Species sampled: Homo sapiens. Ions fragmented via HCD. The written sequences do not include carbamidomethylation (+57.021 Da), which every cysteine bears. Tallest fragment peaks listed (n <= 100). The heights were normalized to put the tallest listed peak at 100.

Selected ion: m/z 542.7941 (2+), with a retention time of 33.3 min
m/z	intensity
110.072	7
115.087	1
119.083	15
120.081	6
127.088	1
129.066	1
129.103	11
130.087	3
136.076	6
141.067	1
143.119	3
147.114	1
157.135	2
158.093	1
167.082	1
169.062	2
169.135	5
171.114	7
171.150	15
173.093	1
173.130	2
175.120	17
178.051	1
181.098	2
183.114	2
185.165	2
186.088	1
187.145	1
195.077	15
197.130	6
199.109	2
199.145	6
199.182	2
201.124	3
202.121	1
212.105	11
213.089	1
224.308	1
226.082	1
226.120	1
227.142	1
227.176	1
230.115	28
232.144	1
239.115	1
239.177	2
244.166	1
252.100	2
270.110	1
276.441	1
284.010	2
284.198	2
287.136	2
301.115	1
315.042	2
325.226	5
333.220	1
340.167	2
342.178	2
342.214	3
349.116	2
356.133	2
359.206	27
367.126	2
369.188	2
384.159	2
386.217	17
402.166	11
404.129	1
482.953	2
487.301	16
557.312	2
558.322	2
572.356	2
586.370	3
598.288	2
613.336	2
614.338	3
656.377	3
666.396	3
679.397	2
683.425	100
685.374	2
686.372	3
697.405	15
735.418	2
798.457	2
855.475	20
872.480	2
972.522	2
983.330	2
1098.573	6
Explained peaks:
y1 175.120
y3 359.206
y4 487.301
y5 586.370
y6 683.425
y6²⁺ 342.214
y7 798.457
y8 855.475
b2 230.115
b3 287.136
b4 402.166
b6 598.288
y1-NH3 158.093
y3-NH3 342.178
y6-NH3 666.396
b2-H2O 212.105
b2-NH3 213.089
b3-NH3 270.110
a2 202.121
internal-PV-CO 169.135
internal-QG 186.088
internal-PV 197.130
internal-QGD 301.115
internal-PVK 325.226
Best match: TQGDPVKPSR
Conf.: confident
Formula: C45H77N15O16; Theoretical neutral mass: 1083.5673 Da; Error: +5.9 ppm; Explained intensity: 55%; Cleavages seen: 7 of 9; Observed mass: 1083.574 Da; Residues whose order the peaks leave open: T1-Q2, P8-S9